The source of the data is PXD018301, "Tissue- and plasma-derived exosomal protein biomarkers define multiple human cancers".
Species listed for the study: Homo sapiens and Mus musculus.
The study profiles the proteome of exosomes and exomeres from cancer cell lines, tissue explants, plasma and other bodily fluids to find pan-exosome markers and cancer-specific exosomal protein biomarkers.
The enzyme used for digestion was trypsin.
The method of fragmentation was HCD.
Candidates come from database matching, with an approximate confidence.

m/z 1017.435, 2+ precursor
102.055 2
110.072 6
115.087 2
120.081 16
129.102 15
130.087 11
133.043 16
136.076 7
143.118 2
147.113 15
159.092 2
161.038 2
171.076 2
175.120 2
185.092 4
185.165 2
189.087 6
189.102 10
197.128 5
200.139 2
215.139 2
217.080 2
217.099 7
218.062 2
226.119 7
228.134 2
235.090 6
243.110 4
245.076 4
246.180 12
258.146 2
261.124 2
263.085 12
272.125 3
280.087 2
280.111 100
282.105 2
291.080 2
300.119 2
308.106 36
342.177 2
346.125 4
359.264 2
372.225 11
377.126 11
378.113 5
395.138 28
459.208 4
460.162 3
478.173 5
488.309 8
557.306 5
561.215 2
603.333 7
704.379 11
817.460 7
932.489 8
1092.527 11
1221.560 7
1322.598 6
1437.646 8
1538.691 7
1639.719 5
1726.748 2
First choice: C[+57.0215]FSTTDTEC[+57.0215]DLTDEIVK
Probability: 99%
Elemental formula: C83H132N20O35S2 | Theoretical neutral mass: 2032.8605 Da | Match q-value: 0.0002 | Source protein: Tissue factor (F3, P20352) | Location: 75-91 | Precursor neutral mass: 2032.855 Da | Residues whose order the peaks leave open: C1-F2
Peak labels: 280.11 a2, 308.11 b2, 395.14 b3, 133.04 a1, 120.08 imm. F, 129.10 y1-H2O, 147.11 y1, 246.18 y2, 377.13 b3-H2O, 1092.53 y9, 130.09 y1-NH3, 704.38 y6, 932.49 y8, 1437.65 y12, 488.31 y4, 1538.69 y13, 817.46 y7, 603.33 y5, 1221.56 y10, 189.09 internal-ST, 1322.60 y11, 478.17 b4-H2O, 1639.72 y14, 197.13 internal-LT-H2O, 346.13 internal-DTE, 245.08 internal-DE, 459.21 internal-LTDE, 171.08 internal-ST-H2O, 102.06 imm. E, 217.08 internal-TD, 215.14 internal-LT, 359.26 y3, 1726.75 y15